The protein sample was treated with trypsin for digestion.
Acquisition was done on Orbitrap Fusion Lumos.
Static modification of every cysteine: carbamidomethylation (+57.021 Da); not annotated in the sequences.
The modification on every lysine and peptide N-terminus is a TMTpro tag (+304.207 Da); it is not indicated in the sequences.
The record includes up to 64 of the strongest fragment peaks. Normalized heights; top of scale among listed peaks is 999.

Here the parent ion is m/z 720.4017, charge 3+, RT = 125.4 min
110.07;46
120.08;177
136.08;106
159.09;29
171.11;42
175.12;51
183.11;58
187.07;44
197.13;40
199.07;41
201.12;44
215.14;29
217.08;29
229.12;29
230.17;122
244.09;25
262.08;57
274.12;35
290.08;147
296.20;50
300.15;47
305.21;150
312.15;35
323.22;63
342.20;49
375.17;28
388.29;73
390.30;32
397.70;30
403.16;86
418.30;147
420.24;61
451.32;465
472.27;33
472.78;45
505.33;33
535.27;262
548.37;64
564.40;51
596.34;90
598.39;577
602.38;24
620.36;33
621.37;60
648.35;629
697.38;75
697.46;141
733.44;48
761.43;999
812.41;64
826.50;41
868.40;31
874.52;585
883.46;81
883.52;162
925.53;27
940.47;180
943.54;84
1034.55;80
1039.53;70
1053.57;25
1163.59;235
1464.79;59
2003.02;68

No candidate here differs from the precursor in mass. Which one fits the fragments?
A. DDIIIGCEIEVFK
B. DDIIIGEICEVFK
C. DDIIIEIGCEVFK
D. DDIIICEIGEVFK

(D)
b and y ions with a match: 9 for A, 9 for B, 9 for C and 12 for D.

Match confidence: very high, 99%
Interpreted peaks: 761.43 b4, 648.35 b3, 874.52 b5, 598.39 y2, 451.32 y1, 535.27 b2, 1163.59 b7, 120.08 imm(F), 883.52 y5, 305.21 tag ion, 290.08 int. CE, 697.46 y3, 403.16 int. ICE, 1034.55 b6, 420.24 b1, 262.08 int. CE-CO, 342.20 int. DII, 733.44 a4, 300.15 int. EIG, 201.12 int. DI-CO, 187.07 int. GE, 171.11 int. IG, 826.50 y4, 274.12 int. IC, 620.36 a3, 229.12 int. DI